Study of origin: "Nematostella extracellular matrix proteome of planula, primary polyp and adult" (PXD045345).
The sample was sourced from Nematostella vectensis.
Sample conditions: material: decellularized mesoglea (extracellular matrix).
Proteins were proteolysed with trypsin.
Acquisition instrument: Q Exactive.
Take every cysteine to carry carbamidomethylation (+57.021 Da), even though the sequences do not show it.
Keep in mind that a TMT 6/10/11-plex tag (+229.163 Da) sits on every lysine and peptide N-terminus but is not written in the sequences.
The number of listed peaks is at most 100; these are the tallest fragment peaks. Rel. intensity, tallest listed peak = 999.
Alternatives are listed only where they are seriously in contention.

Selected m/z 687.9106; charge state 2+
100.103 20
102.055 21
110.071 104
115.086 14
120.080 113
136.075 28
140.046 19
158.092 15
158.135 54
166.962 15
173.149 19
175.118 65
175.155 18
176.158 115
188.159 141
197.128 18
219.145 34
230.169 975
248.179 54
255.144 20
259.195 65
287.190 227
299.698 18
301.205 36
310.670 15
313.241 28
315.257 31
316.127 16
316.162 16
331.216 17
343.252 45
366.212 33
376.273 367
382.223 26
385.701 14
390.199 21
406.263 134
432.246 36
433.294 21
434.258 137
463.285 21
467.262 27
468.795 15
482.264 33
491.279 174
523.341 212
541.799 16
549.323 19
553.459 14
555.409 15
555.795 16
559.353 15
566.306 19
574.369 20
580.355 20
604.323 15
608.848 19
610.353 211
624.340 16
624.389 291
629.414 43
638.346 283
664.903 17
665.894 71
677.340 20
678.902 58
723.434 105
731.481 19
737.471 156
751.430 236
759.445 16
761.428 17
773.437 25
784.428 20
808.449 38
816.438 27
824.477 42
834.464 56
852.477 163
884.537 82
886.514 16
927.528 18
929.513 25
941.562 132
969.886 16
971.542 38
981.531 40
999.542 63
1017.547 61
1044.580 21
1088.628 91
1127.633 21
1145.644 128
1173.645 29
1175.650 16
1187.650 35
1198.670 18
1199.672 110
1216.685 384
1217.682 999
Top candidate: GFGFLTFK (confident, 99%)
Modifications: only the fixed ones; Molecular formula: C63[13C]8H105N11[15N]2O14; Monoisotopic mass: 1373.8113 Da; Intensity explained: 55%; Bonds covered: 7 of 7; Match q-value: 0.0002; Source protein: RRM domain-containing protein (NEMVEDRAFT_v1g108947, A7S8S5); Protein's organism: Nematostella vectensis; Precursor neutral mass: 1373.807 Da; Order not shown by the fragments: none
Explained peaks:
* 120.080 = imm. F
* 230.169 = intact tag
* 259.195 = a1
* 287.190 = b1
* 376.273 = y1
* 406.263 = a2
* 434.258 = b2
* 463.285 = a3
* 491.279 = b3
* 523.341 = y2
* 610.353 = a4
* 624.389 = y3
* 638.346 = b4
* 678.902 = p-H2O^2
* 723.434 = a5
* 737.471 = y4
* 751.430 = b5
* 824.477 = a6
* 834.464 = b6-H2O
* 852.477 = b6
* 884.537 = y5
* 941.562 = y6
* 981.531 = b7-H2O
* 999.542 = b7
* 1088.628 = y7